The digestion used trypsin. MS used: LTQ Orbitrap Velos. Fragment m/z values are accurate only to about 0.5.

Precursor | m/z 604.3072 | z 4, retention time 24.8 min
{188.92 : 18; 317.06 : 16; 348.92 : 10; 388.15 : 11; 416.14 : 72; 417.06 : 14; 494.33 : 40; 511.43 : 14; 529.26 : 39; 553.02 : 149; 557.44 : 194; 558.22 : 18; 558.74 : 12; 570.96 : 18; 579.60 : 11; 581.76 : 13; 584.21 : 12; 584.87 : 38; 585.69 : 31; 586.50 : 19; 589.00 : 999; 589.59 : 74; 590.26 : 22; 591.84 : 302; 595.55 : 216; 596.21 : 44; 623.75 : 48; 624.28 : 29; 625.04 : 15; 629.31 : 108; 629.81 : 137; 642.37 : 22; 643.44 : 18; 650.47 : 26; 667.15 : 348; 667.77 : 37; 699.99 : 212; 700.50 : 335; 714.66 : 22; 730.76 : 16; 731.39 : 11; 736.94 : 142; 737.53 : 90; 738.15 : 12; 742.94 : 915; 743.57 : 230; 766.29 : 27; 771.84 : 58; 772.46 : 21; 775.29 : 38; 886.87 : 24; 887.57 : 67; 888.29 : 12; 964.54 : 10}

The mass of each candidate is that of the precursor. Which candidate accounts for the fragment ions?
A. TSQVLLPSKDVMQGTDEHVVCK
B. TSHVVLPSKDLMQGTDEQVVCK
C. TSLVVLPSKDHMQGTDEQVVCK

Candidate A: TSQVLLPSKDVMQGTDEHVVCK.

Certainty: high
Peak identities:
494.33  y9^2
886.87  y16^2
591.84  y16^3
629.31  y17^3
667.15  y18^3
700.50  y19^3
771.84  y21^3
416.14  b4
529.26  b5
642.37  b6
584.87  b11^2
650.47  b12^2
714.66  b13^2
742.94  b14^2 or y20^3
417.06  b4 isotope